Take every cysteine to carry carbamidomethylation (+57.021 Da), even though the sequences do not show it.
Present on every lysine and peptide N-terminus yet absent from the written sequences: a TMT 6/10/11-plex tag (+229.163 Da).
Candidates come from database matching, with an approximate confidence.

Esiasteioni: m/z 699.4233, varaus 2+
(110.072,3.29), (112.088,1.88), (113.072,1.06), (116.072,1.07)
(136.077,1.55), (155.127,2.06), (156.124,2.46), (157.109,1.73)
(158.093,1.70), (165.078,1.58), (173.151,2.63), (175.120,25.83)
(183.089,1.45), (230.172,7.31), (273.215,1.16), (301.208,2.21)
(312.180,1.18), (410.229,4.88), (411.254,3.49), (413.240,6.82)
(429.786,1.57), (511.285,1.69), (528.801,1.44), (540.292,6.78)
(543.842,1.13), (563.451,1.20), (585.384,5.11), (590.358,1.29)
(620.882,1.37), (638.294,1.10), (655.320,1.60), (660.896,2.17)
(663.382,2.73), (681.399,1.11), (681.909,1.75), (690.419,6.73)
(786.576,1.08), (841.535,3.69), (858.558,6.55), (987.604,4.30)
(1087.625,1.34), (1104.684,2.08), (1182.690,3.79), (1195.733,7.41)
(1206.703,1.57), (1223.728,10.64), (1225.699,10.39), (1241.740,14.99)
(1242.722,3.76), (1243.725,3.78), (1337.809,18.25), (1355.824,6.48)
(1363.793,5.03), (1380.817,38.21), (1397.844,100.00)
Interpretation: KRDEVHR - high, 99%
Chemical formula: C54[13C]8H106N18[15N]2O16
Precursor mass error: +1.1 ppm
Matched intensity: 55%
Backbone bonds with an ion: 5 of 6
Protein: Small ribosomal subunit protein uS7 (rpsG, Q0K610)
Species: Cupriavidus necator
Precursor neutral mass: 1396.832 Da
Interpreted peaks: 175.120 y1 | 312.180 y2 | 411.254 y3 | 540.292 y4 | 655.320 y5 | 858.558 b3 | 987.604 b4 | 543.842 b5^2 | 1223.728 b6 | 157.109 y1-H2O | 158.093 y1-NH3 | 638.294 y5-NH3 | 841.535 b3-NH3 | 1206.703 b6-NH3 | 1195.733 a6 | 690.419 p-H2O^2 | 1397.844 p | 110.072 imm(H) | 112.088 imm(R-NH3) | 230.172 tag ion

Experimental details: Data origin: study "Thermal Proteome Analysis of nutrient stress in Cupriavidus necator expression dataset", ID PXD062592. The sample is from Cupriavidus necator H16. Conditions of this sample: strain: H16; material: cells. Protease for the digest: trypsin. The experiment used Q Exactive as its mass spectrometer. The software merged each recognised isotope cluster into one peak at charge 1.